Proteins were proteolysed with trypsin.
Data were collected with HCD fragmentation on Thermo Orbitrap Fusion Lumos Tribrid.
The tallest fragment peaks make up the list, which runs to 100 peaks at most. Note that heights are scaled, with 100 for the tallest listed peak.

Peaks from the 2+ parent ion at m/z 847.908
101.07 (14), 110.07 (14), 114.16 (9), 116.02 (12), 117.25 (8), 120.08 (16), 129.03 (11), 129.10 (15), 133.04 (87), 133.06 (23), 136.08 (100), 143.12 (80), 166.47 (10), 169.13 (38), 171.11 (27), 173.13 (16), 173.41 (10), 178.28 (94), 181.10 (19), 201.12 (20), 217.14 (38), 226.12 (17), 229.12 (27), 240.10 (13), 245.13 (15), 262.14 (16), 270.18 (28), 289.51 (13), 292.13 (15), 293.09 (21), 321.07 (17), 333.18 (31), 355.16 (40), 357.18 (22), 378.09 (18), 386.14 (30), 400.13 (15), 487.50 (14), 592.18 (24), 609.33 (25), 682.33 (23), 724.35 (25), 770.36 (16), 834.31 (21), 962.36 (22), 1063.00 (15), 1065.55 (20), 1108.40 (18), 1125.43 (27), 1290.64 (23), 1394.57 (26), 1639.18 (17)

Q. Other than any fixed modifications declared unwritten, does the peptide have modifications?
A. Yes. The peptide carries the following: carbamidomethylation on C3.

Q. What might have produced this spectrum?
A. LMC(cam)PQEIVDYIADK, 0.99

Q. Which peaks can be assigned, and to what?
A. 262.14 [y2], 333.18 [y3], 609.33 [y5], 724.35 [y6], 1065.55 [y9], 1290.64 [y11], 245.13 [b2], 129.10 [y1-H2O], 217.14 [a2], 355.16 [int. PQE], 101.07 [Imm-Q], 133.04 [Imm-C(cam)], 136.08 [Imm-Y]

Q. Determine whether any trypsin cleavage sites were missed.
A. No site was missed.